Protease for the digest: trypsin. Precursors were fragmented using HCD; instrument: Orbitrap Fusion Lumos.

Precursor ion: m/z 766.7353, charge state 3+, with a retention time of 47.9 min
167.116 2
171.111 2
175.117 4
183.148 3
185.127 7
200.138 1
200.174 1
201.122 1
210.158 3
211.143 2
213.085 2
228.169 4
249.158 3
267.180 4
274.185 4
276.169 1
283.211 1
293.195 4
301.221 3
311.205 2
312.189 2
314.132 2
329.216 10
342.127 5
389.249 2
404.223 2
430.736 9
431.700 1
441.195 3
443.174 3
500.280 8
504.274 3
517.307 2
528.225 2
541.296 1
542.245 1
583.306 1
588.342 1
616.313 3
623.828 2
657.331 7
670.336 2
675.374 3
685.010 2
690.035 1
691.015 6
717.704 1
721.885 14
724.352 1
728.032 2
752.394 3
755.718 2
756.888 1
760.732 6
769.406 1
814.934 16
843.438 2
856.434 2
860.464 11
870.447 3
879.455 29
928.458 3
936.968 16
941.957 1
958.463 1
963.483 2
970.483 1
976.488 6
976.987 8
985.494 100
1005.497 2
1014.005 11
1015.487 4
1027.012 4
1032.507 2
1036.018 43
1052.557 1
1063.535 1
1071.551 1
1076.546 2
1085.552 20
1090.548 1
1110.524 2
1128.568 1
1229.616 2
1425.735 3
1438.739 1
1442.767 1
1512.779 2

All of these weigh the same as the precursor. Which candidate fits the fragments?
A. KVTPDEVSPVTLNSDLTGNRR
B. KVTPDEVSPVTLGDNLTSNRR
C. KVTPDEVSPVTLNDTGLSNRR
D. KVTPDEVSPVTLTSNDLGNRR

Answer: B
b and y ions with a match: 18 for A, 21 for B, 18 for C and 18 for D.

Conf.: 99%
Ions assigned:
mz,ion
171.111,int LG
175.117,y1
200.174,a2
201.122,int VT
210.158,b2-H2O
211.143,b2-NH3
213.085,int PD
228.169,b2
301.221,a3
311.205,b3-H2O
312.189,b3-NH3
314.132,int TPD
329.216,b3
342.127,int PDE
430.736,y7^2
441.195,int PDEV
443.174,int TPDE
528.225,int PDEVS
541.296,b5
583.306,int PVTLGD
616.313,y5-NH3
623.828,y11^2
657.331,y18^3
670.336,b6
691.015,y19^3
721.885,y13^2
756.888,y14-NH3^2
760.732,precursor-H2O^3
769.406,b7
814.934,y15^2
843.438,y7-NH3
856.434,b8
860.464,y7
870.447,y16-H2O^2
879.455,y16^2
928.458,y17-NH3^2
936.968,y17^2
958.463,y8-NH3
976.488,y18-H2O^2
976.987,y18-NH3^2
985.494,y18^2
1015.487,y9-NH3
1027.012,y19-H2O^2
1032.507,y9
1036.018,y19^2
1052.557,b10
1076.546,y20-H2O^2
1085.552,y20^2
1128.568,y10-NH3
1229.616,y11-NH3
1425.735,y13-NH3
1438.739,b14
1442.767,y13
1512.779,y14-NH3